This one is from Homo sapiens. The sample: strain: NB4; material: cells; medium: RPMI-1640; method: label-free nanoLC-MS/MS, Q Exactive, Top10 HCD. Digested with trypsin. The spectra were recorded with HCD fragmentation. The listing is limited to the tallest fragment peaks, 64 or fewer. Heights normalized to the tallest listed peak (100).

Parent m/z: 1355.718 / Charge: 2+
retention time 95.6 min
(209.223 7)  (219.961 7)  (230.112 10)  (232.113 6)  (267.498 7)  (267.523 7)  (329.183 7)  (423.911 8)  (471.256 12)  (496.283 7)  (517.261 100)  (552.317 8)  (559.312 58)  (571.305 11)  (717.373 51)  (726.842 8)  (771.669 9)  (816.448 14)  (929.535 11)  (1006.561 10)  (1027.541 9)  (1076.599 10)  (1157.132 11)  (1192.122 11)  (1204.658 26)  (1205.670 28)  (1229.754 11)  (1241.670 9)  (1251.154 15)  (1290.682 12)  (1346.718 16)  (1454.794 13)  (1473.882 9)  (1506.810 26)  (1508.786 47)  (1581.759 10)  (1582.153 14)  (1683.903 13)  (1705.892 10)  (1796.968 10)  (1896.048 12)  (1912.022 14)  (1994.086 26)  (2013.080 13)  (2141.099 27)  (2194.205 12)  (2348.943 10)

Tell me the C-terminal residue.
K (lysine).

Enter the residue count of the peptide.
27 residues.

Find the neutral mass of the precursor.
From (m/z − 1.00728) × 2 we get 2709.421 Da.

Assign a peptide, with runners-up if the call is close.
TQVAAVETGGITQHIGAFLVSLPSGEK
Chance of being right: 99%

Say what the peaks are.
- y5, 517.261
- y7 +SL, 717.373
- y8 +V, 816.448
- y9 +L, 929.535
- y10 +F, 1076.599
- y12 +GA, 1204.658
- y14 +HI, 1454.794
- y16 +TQ, 1683.903
- y17 +I, 1796.968
- y20++ +TGG, 1006.561
- y21 +E, 2141.099
- b2 +TQ, 230.112
- b3 +V, 329.183
- b5 +AA, 471.256
- b11, 1027.541
- b15, 1506.810
- b20, 1994.086
- b22 +SL, 2194.205
- b6-H2O, 552.317
- precursor-H2O++, 1346.718
- y12 isotope, 1205.670